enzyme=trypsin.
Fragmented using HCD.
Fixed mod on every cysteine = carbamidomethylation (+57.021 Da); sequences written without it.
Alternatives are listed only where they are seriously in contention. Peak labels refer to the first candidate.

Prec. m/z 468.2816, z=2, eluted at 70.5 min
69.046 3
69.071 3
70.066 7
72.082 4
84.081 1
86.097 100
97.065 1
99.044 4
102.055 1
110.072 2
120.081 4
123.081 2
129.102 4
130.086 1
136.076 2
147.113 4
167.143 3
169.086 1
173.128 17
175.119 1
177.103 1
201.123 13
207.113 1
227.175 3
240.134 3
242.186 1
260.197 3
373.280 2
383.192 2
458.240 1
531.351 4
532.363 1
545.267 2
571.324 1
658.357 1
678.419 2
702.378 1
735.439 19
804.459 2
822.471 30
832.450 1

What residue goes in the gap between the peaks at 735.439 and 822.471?
The gap is 87.032, which matches serine (S), residue mass 87.032.

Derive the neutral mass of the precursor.
Multiplying (m/z − 1.00728) by 2 gives a neutral mass of 934.549 Da.

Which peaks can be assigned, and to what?
84.081 is imm. K-NH3, 86.097 is imm. L/I, 120.081 is imm. F, 129.102 is y1-H2O, 130.086 is y1-NH3, 147.113 is y1, 173.128 is a2, 201.123 is b2, 227.175 is internal-LL, 240.134 is b3-H2O, 242.186 is y2-H2O, 260.197 is y2, 373.280 is y3, 531.351 is y5, 545.267 is b6-H2O, 658.357 is b7-H2O, 678.419 is y6, 735.439 is y7, 804.459 is y8-H2O, 822.471 is y8

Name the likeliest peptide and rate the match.
ISGFGTLLK [secure, 99%]

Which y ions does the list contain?
y1, y2, y3, y5, y6, y7 and y8.

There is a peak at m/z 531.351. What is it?
The peak at m/z 531.351 comes from y5, that is, the last 5 residues (GTLLK), charge 1+.

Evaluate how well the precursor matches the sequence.
We calculate m/z 468.2817, so the error is -0.1 ppm.

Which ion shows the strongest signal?
The signal at m/z 86.097 is annotated imm. L/I: the immonium ion of leucine or isoleucine.